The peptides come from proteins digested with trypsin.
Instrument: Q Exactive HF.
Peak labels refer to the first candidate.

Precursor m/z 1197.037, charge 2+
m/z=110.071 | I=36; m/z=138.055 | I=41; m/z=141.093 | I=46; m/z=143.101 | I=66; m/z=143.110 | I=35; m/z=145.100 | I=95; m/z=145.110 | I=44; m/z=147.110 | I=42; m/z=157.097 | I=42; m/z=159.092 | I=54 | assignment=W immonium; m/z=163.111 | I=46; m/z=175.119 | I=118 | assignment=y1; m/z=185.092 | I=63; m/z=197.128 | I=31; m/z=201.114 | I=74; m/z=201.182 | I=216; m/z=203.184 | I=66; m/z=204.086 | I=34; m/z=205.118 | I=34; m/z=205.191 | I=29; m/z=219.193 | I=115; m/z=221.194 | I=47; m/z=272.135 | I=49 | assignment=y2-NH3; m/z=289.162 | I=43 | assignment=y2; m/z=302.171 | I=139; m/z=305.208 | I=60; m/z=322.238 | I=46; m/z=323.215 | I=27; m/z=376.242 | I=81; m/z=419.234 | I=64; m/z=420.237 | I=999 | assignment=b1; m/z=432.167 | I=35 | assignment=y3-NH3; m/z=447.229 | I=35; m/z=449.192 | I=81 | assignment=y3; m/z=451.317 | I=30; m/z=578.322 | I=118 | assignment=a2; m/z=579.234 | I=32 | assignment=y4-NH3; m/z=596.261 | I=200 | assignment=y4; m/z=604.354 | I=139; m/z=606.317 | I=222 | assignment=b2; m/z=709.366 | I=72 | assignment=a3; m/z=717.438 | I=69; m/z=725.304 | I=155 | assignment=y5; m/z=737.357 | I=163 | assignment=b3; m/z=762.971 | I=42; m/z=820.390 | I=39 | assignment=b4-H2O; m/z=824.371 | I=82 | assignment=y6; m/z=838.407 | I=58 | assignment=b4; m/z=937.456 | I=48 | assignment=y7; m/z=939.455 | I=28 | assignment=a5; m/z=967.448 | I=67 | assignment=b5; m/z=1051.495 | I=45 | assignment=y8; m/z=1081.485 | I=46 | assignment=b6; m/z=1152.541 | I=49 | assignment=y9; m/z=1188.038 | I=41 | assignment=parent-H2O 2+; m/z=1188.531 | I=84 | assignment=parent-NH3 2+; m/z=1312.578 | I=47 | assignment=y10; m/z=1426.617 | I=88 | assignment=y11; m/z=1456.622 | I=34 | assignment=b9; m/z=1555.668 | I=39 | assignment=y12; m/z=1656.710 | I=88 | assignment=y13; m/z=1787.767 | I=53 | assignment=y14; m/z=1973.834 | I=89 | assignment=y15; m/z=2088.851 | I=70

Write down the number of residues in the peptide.
The peptide has 16 residues.

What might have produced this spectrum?
[iTRAQ8plex]-DWMTENC[Carbamidomethyl]TNLVEFC[Carbamidomethyl]NR [99%]

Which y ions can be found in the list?
y1, y2, y3, y4, y5, y6, y7, y8, y9, y10, y11, y12, y13, y14 and y15.

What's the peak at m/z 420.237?
m/z 420.237 is due to b1, that is, the first residue (D), charge 1+.

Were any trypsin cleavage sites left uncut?
Zero.

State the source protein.
Failed axon connections (C7M84_024465, A0A3R7SYW9), residues 238 to 253.